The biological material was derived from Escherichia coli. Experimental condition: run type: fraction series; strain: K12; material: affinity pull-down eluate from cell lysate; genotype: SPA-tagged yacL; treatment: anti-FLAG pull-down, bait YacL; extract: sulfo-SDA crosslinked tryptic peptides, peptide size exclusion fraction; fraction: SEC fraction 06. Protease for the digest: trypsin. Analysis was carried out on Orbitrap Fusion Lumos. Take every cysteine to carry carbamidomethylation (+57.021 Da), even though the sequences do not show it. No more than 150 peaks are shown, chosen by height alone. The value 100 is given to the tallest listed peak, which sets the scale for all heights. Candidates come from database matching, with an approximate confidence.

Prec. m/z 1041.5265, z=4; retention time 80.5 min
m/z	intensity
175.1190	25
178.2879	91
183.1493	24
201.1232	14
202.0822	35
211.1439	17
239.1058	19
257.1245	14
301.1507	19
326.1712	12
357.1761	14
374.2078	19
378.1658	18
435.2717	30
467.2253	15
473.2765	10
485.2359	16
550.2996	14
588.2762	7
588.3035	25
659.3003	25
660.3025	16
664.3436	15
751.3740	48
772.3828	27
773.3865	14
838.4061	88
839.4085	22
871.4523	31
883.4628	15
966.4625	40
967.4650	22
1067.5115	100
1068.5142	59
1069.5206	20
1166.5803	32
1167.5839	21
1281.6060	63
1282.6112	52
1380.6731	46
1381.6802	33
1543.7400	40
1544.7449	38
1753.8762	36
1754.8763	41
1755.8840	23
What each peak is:
175.12: y1 +R
435.27: y3 +FL
550.30: y4 +D
664.34: y5 +N
751.37: y6 +S
838.41: y7 +S
966.46: y8 +Q
1067.51: y9 +T
1166.58: y10 +V
1281.61: y11 +D
1380.67: y12 +V
1543.74: y13 +Y
1753.88: y15 +PI
202.08: b2 +SN
301.15: b3 +V
659.30: b7
772.38: b8 +L
871.45: b9 +V
183.15: internal PI-CO
201.12: internal VT
211.14: internal PI
257.12: internal QQ
326.17: internal LDP
357.18: internal QLD
374.21: internal PIY
378.17: internal YVD
473.28: internal PIYV
485.24: internal QQLD
588.30: internal PIYVD
660.30: b7+i
773.39: b8+i
839.41: y7+i
967.47: y8+i
1068.51: y9+i
1069.52: y9+2i
1167.58: y10+i
1282.61: y11+i
1381.68: y12+i
1544.74: y13+i
1754.88: y15+i
1755.88: y15+2i
Proposed peptides:
1. SNVTEGALVQNGQATALATVQQLDPIYVDVTQSSNDFLR, 90%
Modified residues: none | Calculated mass: 4162.0818 Da | Intensity explained: 90% | Taxon: Escherichia coli | Neutral mass: 4162.077 Da | Stretches of unproven order: S1-N2, T4-A7, Q10-D24, P25-I26, F37-L38